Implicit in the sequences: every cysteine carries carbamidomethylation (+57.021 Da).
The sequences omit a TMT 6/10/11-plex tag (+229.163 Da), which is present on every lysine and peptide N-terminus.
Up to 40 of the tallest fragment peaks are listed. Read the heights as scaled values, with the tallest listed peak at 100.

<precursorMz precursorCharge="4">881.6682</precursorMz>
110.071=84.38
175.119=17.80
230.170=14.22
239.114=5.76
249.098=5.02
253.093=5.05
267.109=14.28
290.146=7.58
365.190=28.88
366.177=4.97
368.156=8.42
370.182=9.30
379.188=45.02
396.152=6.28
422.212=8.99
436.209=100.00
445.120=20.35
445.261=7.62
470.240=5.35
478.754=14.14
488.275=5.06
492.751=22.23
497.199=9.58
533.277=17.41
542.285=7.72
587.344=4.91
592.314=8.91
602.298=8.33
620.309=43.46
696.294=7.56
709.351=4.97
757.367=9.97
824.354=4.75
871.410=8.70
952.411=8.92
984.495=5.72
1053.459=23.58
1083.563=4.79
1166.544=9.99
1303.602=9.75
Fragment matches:
- 175.12: y1
- 290.15: y2
- 696.29: y5
- 824.35: y6
- 952.41: y7
- 1053.46: y8
- 1166.54: y9
- 1303.60: y10
- 533.28: b3
- 620.31: b4
- 757.37: b5
- 379.19: b5++
- 871.41: b6
- 436.21: b6++
- 984.50: b7
- 492.75: b7++
- 1083.56: b8
- 542.29: b8++
- 602.30: b4-H2O
- 370.18: b5-H2O++
- 592.31: a4
- 239.11: internal EH-CO
- 249.10: internal EH-H2O
- 253.09: internal DH
- 267.11: internal EH
- 365.19: internal HNI
- 366.18: internal HEV
- 368.16: internal TEH
- 396.15: internal EHE
- 497.20: internal TEHE
- 110.07: imm H
- 230.17: tag ion
Best match: SSESHNIVITEHEVAQDDHLTQQYNEDR
Match probability: 99%
Modified residues: only the fixed ones
Molecular formula: C144[13C]4H228N43[15N]O56
Error: -0.4 ppm
Protein: Semenogelin-2 (SEMG2, Q02383)
Location: 550-577
Protein's organism: Homo sapiens
Order not shown by the fragments: S1-E3, I9-D18, Y24-E26

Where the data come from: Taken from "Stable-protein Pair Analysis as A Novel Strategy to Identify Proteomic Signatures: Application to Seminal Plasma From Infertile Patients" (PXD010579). The specimen is from Homo sapiens. Recorded for this sample: material: seminal plasma. Digested with trypsin. Instrument: LTQ Orbitrap Velos, HCD.